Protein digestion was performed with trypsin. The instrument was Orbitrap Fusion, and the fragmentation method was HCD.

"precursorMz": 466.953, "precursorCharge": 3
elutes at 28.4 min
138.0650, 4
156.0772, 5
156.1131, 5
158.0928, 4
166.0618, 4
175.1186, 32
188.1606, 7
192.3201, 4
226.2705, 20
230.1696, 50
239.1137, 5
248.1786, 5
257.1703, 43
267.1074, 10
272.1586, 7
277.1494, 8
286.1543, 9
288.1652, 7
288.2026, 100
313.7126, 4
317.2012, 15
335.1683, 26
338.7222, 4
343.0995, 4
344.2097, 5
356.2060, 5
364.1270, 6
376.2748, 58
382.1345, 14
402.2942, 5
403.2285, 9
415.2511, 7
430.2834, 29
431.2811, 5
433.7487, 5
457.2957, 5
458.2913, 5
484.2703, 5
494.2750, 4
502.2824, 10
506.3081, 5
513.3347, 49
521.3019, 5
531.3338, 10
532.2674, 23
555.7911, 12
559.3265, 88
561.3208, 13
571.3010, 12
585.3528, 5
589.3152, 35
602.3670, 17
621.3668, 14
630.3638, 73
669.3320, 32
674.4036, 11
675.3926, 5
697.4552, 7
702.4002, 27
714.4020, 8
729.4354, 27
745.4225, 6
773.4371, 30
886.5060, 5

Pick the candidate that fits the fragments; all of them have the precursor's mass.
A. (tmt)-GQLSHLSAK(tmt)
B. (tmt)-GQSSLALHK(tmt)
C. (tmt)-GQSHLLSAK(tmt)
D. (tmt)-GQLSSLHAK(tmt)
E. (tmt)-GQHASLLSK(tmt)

(tmt)-GQSSLALHK(tmt), option B.

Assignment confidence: 0.99
Fragment assignments: [(230.1696, "intact tag"), (257.1703, "y2 2+"), (272.1586, "internal SLA"), (313.7126, "y3 2+"), (376.2748, "y1"), (415.2511, "b2"), (484.2703, "b3-H2O"), (502.2824, "b3"), (513.3347, "y2"), (561.3208, "a4"), (571.3010, "b4-H2O"), (589.3152, "b4"), (674.4036, "a5"), (697.4552, "y4"), (702.4002, "b5"), (773.4371, "b6")]